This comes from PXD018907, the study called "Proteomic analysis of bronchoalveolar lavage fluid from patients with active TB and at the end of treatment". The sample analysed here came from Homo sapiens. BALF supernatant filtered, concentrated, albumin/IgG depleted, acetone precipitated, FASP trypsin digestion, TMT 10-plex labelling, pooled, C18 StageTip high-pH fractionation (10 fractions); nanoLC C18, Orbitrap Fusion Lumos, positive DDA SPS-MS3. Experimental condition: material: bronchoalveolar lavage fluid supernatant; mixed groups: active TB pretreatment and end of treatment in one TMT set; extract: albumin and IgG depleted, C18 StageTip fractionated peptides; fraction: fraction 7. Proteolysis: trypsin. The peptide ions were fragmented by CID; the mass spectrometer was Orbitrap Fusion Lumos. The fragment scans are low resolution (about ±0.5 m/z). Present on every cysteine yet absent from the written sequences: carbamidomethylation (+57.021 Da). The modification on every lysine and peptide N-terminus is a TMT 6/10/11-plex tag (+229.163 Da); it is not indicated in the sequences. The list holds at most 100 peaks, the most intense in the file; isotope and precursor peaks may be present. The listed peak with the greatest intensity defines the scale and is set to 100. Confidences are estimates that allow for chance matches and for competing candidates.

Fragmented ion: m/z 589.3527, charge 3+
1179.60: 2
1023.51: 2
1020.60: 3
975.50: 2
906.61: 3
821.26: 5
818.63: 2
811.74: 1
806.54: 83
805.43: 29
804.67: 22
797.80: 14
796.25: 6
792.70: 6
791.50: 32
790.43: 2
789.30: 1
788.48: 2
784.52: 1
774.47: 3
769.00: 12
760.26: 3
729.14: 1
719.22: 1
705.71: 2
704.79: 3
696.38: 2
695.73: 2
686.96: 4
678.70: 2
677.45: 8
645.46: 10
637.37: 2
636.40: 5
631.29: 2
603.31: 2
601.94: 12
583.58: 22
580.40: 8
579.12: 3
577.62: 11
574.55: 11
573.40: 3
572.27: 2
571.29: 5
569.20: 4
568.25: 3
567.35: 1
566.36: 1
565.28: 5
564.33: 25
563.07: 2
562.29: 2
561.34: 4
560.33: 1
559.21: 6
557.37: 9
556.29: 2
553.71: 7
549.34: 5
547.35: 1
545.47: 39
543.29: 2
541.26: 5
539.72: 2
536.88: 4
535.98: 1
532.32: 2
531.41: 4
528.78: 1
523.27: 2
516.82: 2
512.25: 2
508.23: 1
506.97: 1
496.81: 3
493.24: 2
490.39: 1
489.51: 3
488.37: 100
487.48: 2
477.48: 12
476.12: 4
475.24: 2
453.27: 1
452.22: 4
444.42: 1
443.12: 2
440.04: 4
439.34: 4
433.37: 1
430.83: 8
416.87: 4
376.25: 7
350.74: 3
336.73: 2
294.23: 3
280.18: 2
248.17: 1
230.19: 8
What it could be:
1) KLCDNLSTK 99%
Chemical formula: C68[13C]12H139N16[15N]3O22S | Monoisotopic mass: 1765.0376 Da | Share of listed intensity explained: 43% | Bonds covered: 8 of 8 | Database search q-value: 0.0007 | Measured neutral mass: 1765.036 Da | Specificity: one end was not made by the enzyme | Stretches of unproven order: none
Annotation:
* 488.37 = b4^2
* 545.47 = b5^2
* 791.50 = y5
* 564.33 = y3
* 583.58 = precursor-18^3
* 601.94 = b6^2
* 477.48 = y2
* 645.46 = b7^2
* 677.45 = y4
* 430.83 = b3^2
* 376.25 = y1
* 792.70 = y5 13C
* 565.28 = y3 13C
* 350.74 = b2^2
* 294.23 = b1^2
* 906.61 = y6
* 774.47 = y5-17
* 975.50 = b4